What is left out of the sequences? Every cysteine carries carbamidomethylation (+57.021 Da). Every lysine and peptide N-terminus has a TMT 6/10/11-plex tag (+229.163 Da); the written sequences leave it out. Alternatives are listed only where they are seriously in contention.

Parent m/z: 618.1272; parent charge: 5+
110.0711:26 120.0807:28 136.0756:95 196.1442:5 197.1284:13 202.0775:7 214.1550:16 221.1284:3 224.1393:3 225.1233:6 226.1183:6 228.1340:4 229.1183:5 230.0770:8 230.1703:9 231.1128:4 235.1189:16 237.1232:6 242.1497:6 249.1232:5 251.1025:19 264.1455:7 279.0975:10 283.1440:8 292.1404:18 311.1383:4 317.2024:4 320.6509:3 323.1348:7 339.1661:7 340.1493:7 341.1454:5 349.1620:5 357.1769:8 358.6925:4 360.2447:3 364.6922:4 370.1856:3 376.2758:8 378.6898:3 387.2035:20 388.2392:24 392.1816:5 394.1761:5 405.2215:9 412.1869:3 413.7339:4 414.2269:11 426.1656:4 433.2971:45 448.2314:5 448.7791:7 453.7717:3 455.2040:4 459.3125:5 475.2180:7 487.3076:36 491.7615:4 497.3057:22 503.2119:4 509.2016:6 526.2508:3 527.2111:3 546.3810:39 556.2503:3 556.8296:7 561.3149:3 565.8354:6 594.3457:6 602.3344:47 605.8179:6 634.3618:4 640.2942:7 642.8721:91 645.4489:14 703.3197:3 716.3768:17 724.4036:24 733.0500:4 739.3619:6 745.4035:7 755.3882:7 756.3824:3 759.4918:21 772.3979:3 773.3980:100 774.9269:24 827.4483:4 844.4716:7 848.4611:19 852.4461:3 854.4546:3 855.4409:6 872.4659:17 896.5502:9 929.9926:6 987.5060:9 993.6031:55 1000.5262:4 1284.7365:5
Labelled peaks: y1 (376.2758); y2 (433.2971); y3 (546.3810); y4 (645.4489); y5 (759.4918); y6 (896.5502); y6²⁺ (448.7791); y7 (993.6031); y7²⁺ (497.3057); y8²⁺ (565.8354); y9²⁺ (594.3457); y10 (1284.7365); y10²⁺ (642.8721); y11²⁺ (724.4036); y12²⁺ (774.9269); y13²⁺ (848.4611); y14²⁺ (929.9926); y15²⁺ (987.5060); b1 (317.2024); b2 (388.2392); b3 (487.3076); b4 (602.3344); b5 (716.3768); b6 (773.3980); b7 (872.4659); b8 (1000.5262); y10-NH3²⁺ (634.3618); b6-H2O (755.3882); b7-H2O (854.4546); b7-NH3 (855.4409); a2 (360.2447); a3 (459.3125); a6 (745.4035); a7 (844.4716); internal QL-CO (214.1550); internal FT-CO (221.1284); internal VQ (228.1340); internal LD (229.1183); internal DN (230.0770); internal FT-H2O (231.1128); internal HP (235.1189); internal QL (242.1497); internal FT (249.1232); internal DY-CO (251.1025); internal DY (279.0975); internal YF-CO (283.1440); internal PGH (292.1404); internal YF (311.1383); internal PHN (349.1620); internal QLD (357.1769); internal LDY (392.1816); internal YFT-H2O (394.1761); internal YFT (412.1869); internal DYF (426.1656); internal PHNV (448.2314); internal YPGH (455.2040); internal PGHPH (526.2508); internal DYFT (527.2111); internal PHNVI (561.3149); internal PGHPHN (640.2942); immonium H (110.0711); immonium F (120.0807); immonium Y (136.0756); tag ion (230.1703)
Proposed sequence: SAVDNGVQLDYFTYPGHPHNVIGK (99%)
Calculated monoisotopic mass: 3085.6027 Da
Precursor mass error: -1.0 ppm
Bond coverage: 23 of 23
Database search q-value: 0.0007
Order taken from the database: none

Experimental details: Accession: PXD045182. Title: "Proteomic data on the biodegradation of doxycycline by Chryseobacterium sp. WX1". The origin of the sample is Chryseobacterium sp. P567. Recorded for this sample: strain: WX1; material: cells; time: 24 h; medium: doxycycline degradation medium. Digestion protease: trypsin. For these measurements the instrument was Orbitrap Exploris 480 and fragmentation was done by HCD.